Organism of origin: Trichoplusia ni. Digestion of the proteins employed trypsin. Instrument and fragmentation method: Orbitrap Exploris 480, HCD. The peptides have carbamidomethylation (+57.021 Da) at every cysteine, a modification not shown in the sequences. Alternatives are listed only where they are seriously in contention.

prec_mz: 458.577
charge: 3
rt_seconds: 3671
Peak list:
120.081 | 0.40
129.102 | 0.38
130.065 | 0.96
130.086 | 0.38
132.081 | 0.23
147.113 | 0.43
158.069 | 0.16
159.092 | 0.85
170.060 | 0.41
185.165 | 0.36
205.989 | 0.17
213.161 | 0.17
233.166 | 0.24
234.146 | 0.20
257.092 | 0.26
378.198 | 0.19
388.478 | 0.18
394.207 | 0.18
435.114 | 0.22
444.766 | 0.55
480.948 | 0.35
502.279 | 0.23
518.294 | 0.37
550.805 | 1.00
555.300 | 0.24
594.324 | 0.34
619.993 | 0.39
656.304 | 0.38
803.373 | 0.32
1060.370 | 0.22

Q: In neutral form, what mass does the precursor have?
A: Neutral mass = 3 × (m/z − 1.00728) = 1372.709 Da.

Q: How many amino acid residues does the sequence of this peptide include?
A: It contains 13 residues.

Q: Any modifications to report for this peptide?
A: The answer is no.

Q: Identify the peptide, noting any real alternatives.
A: WSPDGLRLASGSK - near certain

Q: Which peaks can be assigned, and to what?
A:
129.102 → y(1)-18
130.086 → y(1)-17
147.113 → y(1)
159.092 → imm(W)
234.146 → y(2)
378.198 → y(4)
444.766 → y(9)^2
502.279 → y(10)^2
550.805 → y(11)^2
594.324 → y(12)^2
656.304 → b(6)

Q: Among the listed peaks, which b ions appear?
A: b6.